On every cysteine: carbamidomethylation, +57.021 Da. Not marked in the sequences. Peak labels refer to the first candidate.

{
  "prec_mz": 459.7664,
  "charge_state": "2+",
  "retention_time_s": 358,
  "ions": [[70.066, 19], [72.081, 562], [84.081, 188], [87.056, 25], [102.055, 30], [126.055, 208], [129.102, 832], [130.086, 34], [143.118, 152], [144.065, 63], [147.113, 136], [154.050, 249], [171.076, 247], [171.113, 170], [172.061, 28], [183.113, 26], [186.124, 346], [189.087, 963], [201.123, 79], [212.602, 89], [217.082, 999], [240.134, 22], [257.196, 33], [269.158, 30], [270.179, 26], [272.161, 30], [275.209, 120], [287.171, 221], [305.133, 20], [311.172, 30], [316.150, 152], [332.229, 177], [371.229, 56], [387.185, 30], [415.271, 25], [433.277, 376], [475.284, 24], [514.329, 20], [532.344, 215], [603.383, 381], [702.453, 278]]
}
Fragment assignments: y1 +K 147.113; y2 +K 275.209; y3 +G 332.229; y4 +T 433.277; y5 +V 532.344; y6 +A 603.383; y7 +V 702.453; b2 +SE 217.082; b3 +V 316.150; b4 +A 387.185; y1-H2O 129.102; y1-NH3 130.086; y2-H2O 257.196; y4-H2O 415.271; y5-H2O 514.329; a2 189.087; int(VA-CO) 143.118; int(VA) 171.113; int(VT-H2O) 183.113; int(GK) 186.124; int(VT) 201.123; int(VAV) 270.179; int(AVT) 272.161; int(TGK) 287.171; int(VAVT) 371.229; V immonium 72.081; K-NH3 immonium 84.081; E immonium 102.055
Match: SEVAVTGKK
Conf.: 0.99
Formula: C39H71N11O14
Calculated monoisotopic mass: 917.5182 Da
Precursor mass error: +0.1 ppm
Intensity explained: 86%
Precursor neutral mass: 917.518 Da

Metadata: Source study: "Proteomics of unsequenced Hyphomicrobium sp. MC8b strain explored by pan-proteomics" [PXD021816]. The sample is from Hyphomicrobium sp. MC8b. Sample conditions: strain: MC8b; material: cells; medium: mineral minimal medium; time: exponential phase; genome: PRJEB40967. Proteins were subjected to digestion with trypsin. The measurements were made on Q Exactive HF.